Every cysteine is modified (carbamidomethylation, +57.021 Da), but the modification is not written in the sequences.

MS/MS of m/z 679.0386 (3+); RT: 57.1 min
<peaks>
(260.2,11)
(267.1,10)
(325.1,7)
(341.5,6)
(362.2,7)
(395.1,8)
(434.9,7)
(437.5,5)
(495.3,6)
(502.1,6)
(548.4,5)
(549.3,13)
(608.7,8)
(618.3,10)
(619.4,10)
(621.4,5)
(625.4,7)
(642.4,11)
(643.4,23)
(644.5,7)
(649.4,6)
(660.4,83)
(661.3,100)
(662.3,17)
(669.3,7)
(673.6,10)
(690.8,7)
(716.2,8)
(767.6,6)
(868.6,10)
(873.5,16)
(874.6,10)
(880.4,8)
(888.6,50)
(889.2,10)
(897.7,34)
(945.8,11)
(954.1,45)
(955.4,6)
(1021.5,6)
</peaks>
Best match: KIGNDLLNFFSHFIELK
P(correct): 99%
PTMs: none
Formula: C97H147N23O25
Calculated monoisotopic mass: 2034.0938 Da
Mass error: +0.1 ppm
Intensity explained: 36%
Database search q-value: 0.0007
Source protein: Apolipoprotein A-II (APOA2, P83704)
Location: 55-71
Organism: Equus caballus
Neutral mass: 2034.094 Da
Peak annotations: 260.2: y2, 325.1: y5++, 395.1: b4-H2O, 434.9: b8++, 437.5: y7++, 625.4: b11++, 649.4: y5, 767.6: b13++, 868.6: b8, 873.5: y7, 874.6: y7 iso1, 888.6: b15++, 897.7: y15++, 954.1: y16++

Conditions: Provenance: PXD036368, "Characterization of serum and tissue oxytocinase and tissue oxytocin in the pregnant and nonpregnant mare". The sample was obtained from Equus caballus. Digest: trypsin. Note that the instrument was Orbitrap Fusion. Expect fragment mass errors of up to 0.5 m/z.